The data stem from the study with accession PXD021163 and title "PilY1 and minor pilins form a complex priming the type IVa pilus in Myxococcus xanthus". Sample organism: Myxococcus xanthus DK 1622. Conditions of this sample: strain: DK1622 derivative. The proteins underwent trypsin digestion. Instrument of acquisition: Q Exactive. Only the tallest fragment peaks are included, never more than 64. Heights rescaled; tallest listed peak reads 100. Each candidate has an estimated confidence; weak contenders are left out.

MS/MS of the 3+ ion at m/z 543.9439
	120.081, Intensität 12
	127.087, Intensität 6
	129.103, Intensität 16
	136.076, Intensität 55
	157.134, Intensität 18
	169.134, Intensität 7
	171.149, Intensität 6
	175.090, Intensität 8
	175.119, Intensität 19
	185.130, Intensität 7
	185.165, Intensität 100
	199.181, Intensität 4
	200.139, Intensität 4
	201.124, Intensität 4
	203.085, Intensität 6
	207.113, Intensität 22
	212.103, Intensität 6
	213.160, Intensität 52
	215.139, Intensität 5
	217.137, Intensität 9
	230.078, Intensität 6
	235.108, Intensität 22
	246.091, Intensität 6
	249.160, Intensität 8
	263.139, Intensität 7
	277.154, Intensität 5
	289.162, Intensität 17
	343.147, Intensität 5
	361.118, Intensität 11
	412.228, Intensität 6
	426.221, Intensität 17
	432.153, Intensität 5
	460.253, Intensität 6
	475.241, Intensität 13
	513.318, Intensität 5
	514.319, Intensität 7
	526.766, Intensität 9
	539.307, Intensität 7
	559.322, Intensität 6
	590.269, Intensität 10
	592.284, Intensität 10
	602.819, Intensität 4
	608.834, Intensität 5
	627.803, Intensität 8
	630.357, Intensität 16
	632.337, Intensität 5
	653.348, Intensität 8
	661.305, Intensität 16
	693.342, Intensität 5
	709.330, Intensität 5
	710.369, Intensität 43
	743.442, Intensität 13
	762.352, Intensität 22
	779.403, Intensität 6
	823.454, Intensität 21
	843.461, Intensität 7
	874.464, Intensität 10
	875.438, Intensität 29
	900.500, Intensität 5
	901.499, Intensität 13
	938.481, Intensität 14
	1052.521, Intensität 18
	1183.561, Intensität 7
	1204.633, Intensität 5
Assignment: VLYAMNDLGNLHNR (confident, 99%)
PTMs: none; Precursor error: +0.3 ppm; Matched intensity: 62%; Protein's organism: Myxococcus xanthus; Residues the ladder does not order: V1-L2
Fragment annotation: 185.17 is a2, 136.08 is Imm-Y, 213.16 is b2, 710.37 is y6, 235.11 is internal YA, 207.11 is internal YA-CO, 823.45 is y7, 175.12 is y1, 1052.52 is y9, 426.22 is y3, 289.16 is y2, 938.48 is y8, 361.12 is internal MND, 592.28 is y10++, 526.77 is y9++, 175.09 is internal AM-CO, 249.16 is internal LY-CO, 627.80 is y11++, 653.35 is y5, 539.31 is y4, 1183.56 is y10, 230.08 is internal ND, 203.09 is internal AM, 412.23 is y7++, 246.09 is internal MN, 277.15 is internal LY, 709.33 is y12++, 693.34 is y6-NH3, 432.15 is internal AMND